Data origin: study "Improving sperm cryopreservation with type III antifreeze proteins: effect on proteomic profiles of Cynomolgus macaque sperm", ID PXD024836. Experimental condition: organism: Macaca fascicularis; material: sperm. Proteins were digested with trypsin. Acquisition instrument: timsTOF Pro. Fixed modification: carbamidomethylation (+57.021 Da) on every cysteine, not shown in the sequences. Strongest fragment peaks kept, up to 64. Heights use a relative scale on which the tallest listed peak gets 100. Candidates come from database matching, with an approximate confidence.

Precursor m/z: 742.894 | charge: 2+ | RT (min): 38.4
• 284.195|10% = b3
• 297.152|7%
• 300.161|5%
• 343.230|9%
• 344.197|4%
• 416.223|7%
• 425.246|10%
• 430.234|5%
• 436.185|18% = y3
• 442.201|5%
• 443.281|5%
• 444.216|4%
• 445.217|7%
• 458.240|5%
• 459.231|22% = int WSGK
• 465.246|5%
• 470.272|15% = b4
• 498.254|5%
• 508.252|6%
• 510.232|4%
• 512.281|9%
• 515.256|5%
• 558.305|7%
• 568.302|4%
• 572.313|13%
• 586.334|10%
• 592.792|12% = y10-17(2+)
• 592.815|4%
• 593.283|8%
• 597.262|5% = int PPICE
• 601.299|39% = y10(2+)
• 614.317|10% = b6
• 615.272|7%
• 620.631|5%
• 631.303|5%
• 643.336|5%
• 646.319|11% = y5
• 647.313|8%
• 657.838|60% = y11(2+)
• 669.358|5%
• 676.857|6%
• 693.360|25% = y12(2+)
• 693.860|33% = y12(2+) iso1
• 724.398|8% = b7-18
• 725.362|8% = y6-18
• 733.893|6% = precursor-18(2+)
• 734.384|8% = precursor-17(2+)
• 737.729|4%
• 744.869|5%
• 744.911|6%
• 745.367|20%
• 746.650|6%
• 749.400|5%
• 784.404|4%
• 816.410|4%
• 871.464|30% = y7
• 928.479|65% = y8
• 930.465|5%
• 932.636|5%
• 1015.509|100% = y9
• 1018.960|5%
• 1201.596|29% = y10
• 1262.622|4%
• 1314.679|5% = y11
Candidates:
#1 VAIWSGKPPICEK | toss-up, 50%
#2 VAIWSGKPPLCEK | toss-up, 50%